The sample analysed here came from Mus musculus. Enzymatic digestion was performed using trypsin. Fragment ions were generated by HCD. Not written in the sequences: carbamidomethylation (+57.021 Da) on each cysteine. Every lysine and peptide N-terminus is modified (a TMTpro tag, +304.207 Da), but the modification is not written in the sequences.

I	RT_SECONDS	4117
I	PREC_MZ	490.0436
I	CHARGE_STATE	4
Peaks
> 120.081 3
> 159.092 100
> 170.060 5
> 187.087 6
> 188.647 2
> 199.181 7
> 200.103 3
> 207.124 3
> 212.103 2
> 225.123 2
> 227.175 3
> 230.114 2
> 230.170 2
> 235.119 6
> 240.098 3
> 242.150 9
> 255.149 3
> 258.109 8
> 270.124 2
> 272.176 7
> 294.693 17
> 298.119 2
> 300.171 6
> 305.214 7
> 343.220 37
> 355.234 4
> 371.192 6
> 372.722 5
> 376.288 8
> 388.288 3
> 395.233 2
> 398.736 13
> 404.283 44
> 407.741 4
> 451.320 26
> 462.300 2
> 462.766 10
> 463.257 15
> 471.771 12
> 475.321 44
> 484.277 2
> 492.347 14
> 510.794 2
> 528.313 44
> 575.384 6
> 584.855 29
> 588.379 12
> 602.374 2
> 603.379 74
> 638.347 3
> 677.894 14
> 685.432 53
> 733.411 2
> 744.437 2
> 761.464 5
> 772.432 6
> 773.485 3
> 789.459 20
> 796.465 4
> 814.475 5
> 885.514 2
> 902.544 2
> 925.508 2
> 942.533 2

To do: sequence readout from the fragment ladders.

The precursor appears at m/z 490.0436 with charge 4+; its neutral mass is 1956.145 Da.

Series: y; read from: C-terminus; start: water plus a proton (19.018):
y1 451.320: +432.302 = K(+304.21)
y2 588.379: +137.059 = H
y3 685.432: +97.053 = P
y4 814.475: +129.043 = E
y5 942.533: +128.058 = Q
Interval from the last y ion to the full peptide (MH+): 1014.62 = a gap that this step does not resolve

b ladder, read from the N-terminal end, beginning with a proton (1.007):
b1 404.283: +403.276 = V with the terminal +304.21
b2 475.321: +71.038 = A
b3 603.379: +128.058 = Q
b4 789.459: +186.080 = W
b5 902.544: +113.085 = L/I

Joining the ladders at b 902.544 and y 942.533: 113.08 = L/I

The matched peptide reads VAQWLIQEPHK and has a calculated mass of 1956.144 Da. The ladders do not distinguish L from I.

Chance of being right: 0.99
Fragment annotation:
  451.320 y1
  588.379 y2
  294.693 y2++
  685.432 y3
  343.220 y3++
  814.475 y4
  407.741 y4++
  942.533 y5
  471.771 y5++
  528.313 y6++
  584.855 y7++
  677.894 y8++
  404.283 b1
  475.321 b2
  603.379 b3
  789.459 b4
  902.544 b5
  796.465 y4-H2O
  398.736 y4-H2O++
  925.508 y5-NH3
  462.766 y5-H2O++
  463.257 y5-NH3++
  733.411 y9-NH3++
  772.432 b4-NH3
  885.514 b5-NH3
  376.288 a1
  575.384 a3
  761.464 a4
  199.181 int LI-CO
  200.103 int AQ
  207.124 int PH-CO
  227.175 int LI
  230.114 int QE-CO
  235.119 int PH
  240.098 int QE-H2O
  242.150 int IQ
  258.109 int QE
  272.176 int WL-CO
  300.171 int WL
  355.234 int LIQ
  371.192 int IQE
  484.277 int LIQE
  159.092 immonium W
  305.214 tag ion